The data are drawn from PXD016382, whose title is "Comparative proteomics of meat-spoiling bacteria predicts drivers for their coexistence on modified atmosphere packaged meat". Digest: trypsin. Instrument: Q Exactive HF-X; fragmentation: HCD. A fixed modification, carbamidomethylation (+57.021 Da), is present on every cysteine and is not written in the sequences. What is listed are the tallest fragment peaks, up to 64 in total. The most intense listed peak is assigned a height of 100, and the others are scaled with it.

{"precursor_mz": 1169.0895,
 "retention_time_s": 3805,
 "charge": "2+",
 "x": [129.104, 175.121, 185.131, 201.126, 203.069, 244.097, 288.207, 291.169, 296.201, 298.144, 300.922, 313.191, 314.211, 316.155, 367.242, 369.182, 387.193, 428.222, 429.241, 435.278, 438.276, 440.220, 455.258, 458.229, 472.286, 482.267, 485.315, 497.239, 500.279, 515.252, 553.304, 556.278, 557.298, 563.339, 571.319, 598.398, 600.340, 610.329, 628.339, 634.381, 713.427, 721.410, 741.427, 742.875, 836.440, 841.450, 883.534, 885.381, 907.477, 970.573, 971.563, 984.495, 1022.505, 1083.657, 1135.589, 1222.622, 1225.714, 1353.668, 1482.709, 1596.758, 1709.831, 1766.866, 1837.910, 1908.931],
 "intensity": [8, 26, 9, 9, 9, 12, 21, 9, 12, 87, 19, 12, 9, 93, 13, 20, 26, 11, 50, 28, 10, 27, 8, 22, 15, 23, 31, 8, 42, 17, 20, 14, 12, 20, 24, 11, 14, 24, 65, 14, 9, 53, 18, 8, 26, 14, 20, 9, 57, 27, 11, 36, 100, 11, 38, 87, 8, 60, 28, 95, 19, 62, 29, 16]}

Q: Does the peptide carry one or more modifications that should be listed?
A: No, none.

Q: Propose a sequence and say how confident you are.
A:
1. DSIIAAGINEMSIDADSAQFLR (confidence 99%)

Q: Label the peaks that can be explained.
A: y1 +R = 175.121, y2 +L = 288.207, y3 +F = 435.278, y4 +Q = 563.339, y5 +A = 634.381, y6 +S = 721.410, y7 +D = 836.440, y8 +A = 907.477, y9 +D = 1022.505, y10 +I = 1135.589, y11 +S = 1222.622, y12 +M = 1353.668, y13 +E = 1482.709, y14 +N = 1596.758, y15 +I = 1709.831, y16 +G = 1766.866, y17 +A = 1837.910, y18 +A = 1908.931, b2 +DS = 203.069, b3 +I = 316.155, b4 +I = 429.241, b5 +A = 500.279, b6 +A = 571.319, b7 +G = 628.339, b8 +I = 741.427, b3-H2O = 298.144, b5-H2O = 482.267, b6-H2O = 553.304, b7-H2O = 610.329, a5 = 472.286, a7 = 600.340, a8 = 713.427, internal IA = 185.131, internal SI = 201.126, internal NE = 244.097, internal SII-H2O = 296.201, internal IAAG = 313.191, internal SII = 314.211, internal SIDA = 387.193

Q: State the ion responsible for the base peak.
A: The ion y9 accounts for m/z 1022.505: the last 9 residues (DADSAQFLR), charge 1+.

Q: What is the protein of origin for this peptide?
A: Methyltransferase (CNY62_01220, A0A291KD83, Brochothrix thermosphacta), residues 30 to 51 (not unique: other genes encoding it, 1).